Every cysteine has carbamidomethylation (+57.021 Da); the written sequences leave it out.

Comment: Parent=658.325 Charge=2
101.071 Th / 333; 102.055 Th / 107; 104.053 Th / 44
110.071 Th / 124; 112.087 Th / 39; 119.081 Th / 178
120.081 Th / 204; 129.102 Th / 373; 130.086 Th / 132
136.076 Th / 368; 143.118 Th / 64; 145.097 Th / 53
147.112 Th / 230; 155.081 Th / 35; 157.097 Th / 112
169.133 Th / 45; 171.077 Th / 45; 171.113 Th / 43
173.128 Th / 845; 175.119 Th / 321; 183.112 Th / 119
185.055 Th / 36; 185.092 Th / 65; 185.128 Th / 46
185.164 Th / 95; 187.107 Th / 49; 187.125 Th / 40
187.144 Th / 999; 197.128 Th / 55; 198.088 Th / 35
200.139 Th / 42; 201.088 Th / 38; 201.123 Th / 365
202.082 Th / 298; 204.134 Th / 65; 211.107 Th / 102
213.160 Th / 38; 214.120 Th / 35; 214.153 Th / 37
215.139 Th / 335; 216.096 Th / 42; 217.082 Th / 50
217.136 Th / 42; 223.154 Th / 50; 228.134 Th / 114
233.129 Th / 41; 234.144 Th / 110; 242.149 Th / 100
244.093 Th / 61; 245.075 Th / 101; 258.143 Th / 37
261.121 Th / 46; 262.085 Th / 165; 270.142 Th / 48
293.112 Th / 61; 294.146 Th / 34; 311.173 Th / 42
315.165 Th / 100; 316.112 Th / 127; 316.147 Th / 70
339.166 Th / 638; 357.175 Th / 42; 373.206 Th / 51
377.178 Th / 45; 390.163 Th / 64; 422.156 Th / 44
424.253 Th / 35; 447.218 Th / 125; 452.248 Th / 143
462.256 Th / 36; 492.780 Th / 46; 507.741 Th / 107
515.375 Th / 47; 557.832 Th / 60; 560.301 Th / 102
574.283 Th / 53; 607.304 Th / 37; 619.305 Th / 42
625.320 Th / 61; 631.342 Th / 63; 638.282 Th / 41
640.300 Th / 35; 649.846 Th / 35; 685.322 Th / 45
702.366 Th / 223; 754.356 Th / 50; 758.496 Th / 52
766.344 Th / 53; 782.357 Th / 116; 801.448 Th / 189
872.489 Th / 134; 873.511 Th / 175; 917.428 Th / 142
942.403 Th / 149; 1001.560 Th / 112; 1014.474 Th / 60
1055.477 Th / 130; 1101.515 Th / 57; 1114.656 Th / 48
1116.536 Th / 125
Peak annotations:
102.055	Imm-E
129.102	y1-H2O
130.086	y1-NH3
136.076	Imm-Y
147.112	y1
187.144	a2
197.128	b2-H2O
215.139	b2
234.144	y2
316.147	internal EVS
390.163	internal PYE
422.156	internal EYE
462.256	y4
507.741	y8²⁺
607.304	y5-H2O
625.320	y5
754.356	y6
917.428	y7
1014.474	y8
1101.515	y9
Candidates, best first:
1) TISPYEYEVSK (99%)
Molecular formula: C60H90N12O21; Share of listed intensity explained: 29%; Backbone bonds with an ion: 8 of 10; Neutral mass: 1314.635 Da

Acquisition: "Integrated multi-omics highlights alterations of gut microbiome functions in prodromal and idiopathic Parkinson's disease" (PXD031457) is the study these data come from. Sample conditions: organism: human gut metagenome; material: feces. The proteins had been digested by trypsin. Measured on Q Exactive HF.